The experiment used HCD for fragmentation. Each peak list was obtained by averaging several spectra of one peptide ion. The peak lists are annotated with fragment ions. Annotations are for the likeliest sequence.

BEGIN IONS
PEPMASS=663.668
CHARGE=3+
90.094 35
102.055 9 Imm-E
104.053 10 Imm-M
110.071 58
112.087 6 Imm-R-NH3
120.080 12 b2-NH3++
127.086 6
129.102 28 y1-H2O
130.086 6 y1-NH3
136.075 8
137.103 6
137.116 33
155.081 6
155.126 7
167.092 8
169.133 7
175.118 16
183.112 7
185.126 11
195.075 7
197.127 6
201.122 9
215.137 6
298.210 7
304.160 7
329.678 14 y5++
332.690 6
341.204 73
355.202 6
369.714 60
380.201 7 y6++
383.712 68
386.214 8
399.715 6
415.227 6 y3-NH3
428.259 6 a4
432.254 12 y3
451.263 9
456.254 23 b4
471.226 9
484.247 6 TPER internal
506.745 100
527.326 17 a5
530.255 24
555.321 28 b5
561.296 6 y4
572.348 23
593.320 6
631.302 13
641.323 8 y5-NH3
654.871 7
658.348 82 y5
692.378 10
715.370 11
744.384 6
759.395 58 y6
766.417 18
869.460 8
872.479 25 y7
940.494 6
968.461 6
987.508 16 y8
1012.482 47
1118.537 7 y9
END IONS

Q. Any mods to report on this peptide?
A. Yes, specifically carbamidomethylation on M6.

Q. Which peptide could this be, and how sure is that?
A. RVEAVM(cam)AGMDITPEREK (prob. 85%); else RVEAVMAGM(cam)DITPEREK (prob. 15%)
Localization is not certain.

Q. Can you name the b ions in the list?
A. b4 and b5.

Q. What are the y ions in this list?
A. y3, y4, y5, y6, y7, y8 and y9.